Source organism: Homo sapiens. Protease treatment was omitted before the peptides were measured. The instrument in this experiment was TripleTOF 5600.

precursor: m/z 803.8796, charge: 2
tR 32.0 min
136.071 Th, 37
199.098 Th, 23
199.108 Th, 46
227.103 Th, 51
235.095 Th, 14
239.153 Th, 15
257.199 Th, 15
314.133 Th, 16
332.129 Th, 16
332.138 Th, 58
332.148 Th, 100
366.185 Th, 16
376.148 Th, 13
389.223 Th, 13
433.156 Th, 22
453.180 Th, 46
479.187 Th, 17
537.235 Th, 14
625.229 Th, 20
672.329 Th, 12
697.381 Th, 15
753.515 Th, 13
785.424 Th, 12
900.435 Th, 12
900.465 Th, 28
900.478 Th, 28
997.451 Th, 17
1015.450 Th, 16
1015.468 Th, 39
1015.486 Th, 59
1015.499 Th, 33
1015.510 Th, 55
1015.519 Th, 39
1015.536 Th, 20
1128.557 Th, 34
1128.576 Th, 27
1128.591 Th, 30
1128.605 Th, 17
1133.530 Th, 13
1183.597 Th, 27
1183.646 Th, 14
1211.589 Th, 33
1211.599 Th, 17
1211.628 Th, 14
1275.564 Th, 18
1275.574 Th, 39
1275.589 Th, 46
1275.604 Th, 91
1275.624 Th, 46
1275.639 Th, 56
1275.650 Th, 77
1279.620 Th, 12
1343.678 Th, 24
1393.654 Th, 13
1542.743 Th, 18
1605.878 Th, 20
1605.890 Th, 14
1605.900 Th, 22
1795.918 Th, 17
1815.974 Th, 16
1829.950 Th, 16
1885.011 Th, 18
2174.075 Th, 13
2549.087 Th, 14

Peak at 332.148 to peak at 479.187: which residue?
The peaks are 147.039 apart, matching methionine (M) with oxidation with residue mass 147.035.

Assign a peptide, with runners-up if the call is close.
1. RELSWLDDLM(+15.99)PES, high, 99%

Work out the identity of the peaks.
mz,ion
235.10,y2
314.13,y3-H2O
332.15,y3
479.19,y4
672.33,b5
785.42,b6
900.47,b7
997.45,b8-H2O
1015.49,b8
1128.58,b9
1211.63,b10-CH4SO
1275.60,b10